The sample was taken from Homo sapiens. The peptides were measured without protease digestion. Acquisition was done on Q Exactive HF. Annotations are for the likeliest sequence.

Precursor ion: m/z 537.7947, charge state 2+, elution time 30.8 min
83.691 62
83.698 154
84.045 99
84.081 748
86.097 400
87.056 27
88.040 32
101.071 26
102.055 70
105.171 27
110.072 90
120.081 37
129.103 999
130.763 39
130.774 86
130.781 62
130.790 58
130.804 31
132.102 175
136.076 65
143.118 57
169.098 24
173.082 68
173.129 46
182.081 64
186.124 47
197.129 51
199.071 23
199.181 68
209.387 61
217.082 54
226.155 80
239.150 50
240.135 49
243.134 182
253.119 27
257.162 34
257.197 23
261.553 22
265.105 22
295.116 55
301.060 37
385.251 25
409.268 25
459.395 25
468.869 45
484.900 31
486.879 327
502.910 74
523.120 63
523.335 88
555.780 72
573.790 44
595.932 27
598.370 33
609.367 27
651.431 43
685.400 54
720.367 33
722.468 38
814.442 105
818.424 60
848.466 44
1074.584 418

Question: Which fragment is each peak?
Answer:
132.102  y1 +L
818.424  y7
257.162  b2 +KQ
385.251  b3 +K
598.370  b5 +NV
685.400  b6 +S
814.442  b7 +E
243.134  y2-H2O
239.150  b2-H2O
240.135  b2-NH3
1074.584  precursor
84.045  imm. E-H2O
84.081  imm. K-NH3
86.097  imm. L/I
87.056  imm. N
101.071  imm. Q
102.055  imm. E

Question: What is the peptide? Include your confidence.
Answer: KQKNVSEEL
Match confidence: firm